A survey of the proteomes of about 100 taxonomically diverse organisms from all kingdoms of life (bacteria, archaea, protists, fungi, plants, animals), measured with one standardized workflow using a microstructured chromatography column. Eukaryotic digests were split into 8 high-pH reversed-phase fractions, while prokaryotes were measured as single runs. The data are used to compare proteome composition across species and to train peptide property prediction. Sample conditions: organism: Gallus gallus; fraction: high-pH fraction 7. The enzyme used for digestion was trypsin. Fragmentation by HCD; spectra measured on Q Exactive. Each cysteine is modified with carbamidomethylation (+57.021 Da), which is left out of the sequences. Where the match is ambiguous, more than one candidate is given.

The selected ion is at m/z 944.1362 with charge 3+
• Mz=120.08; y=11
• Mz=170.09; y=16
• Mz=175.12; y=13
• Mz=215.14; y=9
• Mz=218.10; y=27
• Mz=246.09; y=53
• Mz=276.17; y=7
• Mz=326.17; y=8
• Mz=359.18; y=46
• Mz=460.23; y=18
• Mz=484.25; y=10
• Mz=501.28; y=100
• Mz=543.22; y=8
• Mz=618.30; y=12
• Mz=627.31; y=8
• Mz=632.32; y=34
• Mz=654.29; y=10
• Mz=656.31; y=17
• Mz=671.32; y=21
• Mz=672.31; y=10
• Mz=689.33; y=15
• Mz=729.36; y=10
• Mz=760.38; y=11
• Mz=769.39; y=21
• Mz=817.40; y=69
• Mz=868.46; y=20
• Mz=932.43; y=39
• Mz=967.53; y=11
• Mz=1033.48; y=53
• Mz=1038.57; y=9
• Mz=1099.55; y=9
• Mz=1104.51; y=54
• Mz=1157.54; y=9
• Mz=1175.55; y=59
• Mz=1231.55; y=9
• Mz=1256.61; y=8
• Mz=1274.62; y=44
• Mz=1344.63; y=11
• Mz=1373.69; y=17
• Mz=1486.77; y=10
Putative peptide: NMITGTAPLDGCILVVAATDGQMPQTR [firm, 99%]
PTMs: only the fixed ones; Calculated monoisotopic mass: 2829.3823 Da; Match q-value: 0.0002; From protein: Elongation factor Tu, mitochondrial (TUFM, P84172)
Interpreted peaks: 175.12 -> y1 | 215.14 -> int(IT) | 218.10 -> a2 | 246.09 -> b2 | 276.17 -> y2 | 326.17 -> int(PLD) | 359.18 -> b3 | 460.23 -> b4 | 484.25 -> y4-NH3 | 501.28 -> y4 | 618.30 -> b6 | 632.32 -> y5 | 656.31 -> int(PLDGCI) | 671.32 -> b7-H2O | 689.33 -> b7 | 760.38 -> y6 | 817.40 -> y7 | 932.43 -> y8 | 1033.48 -> y9 | 1104.51 -> y10 | 1157.54 -> y11-H2O | 1175.55 -> y11 | 1231.55 -> b12 | 1256.61 -> y12-H2O | 1274.62 -> y12 | 1344.63 -> b13 | 1373.69 -> y13 | 1486.77 -> y14